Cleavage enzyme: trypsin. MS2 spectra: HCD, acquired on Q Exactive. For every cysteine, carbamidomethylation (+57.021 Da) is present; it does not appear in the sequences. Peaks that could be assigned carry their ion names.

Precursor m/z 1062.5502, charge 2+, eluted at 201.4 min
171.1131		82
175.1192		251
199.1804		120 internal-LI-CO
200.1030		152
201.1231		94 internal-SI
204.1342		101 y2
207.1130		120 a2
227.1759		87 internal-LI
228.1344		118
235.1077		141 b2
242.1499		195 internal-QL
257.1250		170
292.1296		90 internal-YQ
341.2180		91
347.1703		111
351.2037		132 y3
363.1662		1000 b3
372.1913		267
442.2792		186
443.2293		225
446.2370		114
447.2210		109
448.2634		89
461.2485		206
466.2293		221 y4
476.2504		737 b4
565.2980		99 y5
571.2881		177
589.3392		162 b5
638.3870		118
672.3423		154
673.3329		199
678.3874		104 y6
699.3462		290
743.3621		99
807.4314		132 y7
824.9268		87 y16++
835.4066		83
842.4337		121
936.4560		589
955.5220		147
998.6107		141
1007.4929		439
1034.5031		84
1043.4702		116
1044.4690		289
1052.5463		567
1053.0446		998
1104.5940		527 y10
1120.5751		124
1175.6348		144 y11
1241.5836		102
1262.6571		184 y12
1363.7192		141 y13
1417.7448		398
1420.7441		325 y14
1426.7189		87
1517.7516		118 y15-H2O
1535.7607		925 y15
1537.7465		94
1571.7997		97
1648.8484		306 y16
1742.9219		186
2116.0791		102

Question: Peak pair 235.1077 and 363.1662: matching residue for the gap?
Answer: With a residue mass of 128.0586, glutamine (Q) matches the gap of 128.0585.

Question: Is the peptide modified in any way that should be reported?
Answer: Yes. To be listed: deamidation on N6.

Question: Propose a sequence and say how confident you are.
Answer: AYQLIN(deam)GTSAPSIELVDFGK [99%]

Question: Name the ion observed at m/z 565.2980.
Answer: The peak at m/z 565.2980 is y5: the last 5 residues (VDFGK), charge 1+.